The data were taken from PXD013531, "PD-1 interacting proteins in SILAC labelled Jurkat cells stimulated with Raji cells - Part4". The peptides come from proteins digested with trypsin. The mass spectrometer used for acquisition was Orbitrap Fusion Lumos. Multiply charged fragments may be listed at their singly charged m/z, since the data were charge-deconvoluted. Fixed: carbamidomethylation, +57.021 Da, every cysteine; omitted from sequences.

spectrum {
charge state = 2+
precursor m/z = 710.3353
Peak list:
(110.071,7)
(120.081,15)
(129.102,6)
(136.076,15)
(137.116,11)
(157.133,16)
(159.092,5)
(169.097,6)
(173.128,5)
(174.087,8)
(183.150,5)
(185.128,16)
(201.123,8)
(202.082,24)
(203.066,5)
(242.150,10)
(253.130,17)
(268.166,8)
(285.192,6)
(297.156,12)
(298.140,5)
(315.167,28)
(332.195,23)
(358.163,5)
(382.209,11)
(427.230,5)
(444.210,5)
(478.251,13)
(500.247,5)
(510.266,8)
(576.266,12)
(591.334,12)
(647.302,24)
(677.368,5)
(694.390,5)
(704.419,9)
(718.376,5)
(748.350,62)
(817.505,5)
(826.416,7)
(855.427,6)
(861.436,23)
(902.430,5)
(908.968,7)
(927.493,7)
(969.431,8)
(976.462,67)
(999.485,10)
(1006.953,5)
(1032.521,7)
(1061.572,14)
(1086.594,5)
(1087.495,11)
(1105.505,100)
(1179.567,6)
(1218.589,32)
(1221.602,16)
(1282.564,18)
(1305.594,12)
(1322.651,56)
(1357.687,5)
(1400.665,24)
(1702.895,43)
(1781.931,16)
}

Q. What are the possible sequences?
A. NSLEDLTAEDFR(+10) (confidence 99%)

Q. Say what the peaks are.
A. 120.08 immonium F, 173.13 internal-SL-CO, 174.09 a2, 185.13 y1, 201.12 internal-SL, 202.08 b2, 297.16 b3-H2O, 298.14 b3-NH3, 315.17 b3, 332.20 y2, 358.16 internal-LED, 444.21 b4, 576.27 y4, 647.30 y5, 748.35 y6, 861.44 y7, 976.46 y8, 1087.50 y9-H2O, 1105.51 y9, 1218.59 y10

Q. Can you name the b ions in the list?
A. b2, b3 and b4.

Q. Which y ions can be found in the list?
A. y1, y2, y4, y5, y6, y7, y8, y9 and y10.